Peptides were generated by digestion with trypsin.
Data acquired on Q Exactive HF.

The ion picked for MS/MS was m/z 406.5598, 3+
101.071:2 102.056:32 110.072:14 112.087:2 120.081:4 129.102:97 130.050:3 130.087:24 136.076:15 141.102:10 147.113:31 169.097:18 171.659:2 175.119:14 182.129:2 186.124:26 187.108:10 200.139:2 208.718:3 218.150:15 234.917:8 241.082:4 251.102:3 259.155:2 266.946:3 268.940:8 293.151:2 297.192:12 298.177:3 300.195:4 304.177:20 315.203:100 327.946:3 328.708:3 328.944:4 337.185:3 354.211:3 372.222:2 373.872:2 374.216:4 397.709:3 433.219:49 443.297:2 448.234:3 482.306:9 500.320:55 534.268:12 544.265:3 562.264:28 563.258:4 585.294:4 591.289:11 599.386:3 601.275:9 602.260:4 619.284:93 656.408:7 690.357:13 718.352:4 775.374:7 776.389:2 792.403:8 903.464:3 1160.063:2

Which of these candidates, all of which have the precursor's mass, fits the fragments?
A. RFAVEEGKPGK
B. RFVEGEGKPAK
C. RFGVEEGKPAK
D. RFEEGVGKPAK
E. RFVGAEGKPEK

It is D, RFEEGVGKPAK.

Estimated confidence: 0.99
Fragment annotation:
m/z 315.203: y(3)
m/z 129.102: y(1)-H2O
m/z 619.284: b(5)
m/z 500.320: y(5)
m/z 433.219: b(3)
m/z 102.056: imm. E
m/z 147.113: y(1)
m/z 562.264: b(4)
m/z 186.124: int. GK
m/z 130.087: y(1)-NH3
m/z 304.177: b(2)
m/z 169.097: int. PA
m/z 218.150: y(2)
m/z 690.357: a(6)
m/z 534.268: a(4)
m/z 297.192: y(3)-H2O
m/z 591.289: a(5)
m/z 141.102: int. PA-CO
m/z 601.275: b(5)-H2O
m/z 775.374: b(7)
m/z 656.408: y(7)
m/z 718.352: b(6)
m/z 602.260: b(5)-NH3
m/z 120.081: imm. F
m/z 300.195: y(6)²⁺
m/z 903.464: b(8)
m/z 328.708: y(7)²⁺
m/z 599.386: y(6)
m/z 354.211: int. GKPA
m/z 298.177: y(3)-NH3
m/z 200.139: y(2)-H2O
m/z 443.297: y(4)
m/z 112.087: imm. R-NH3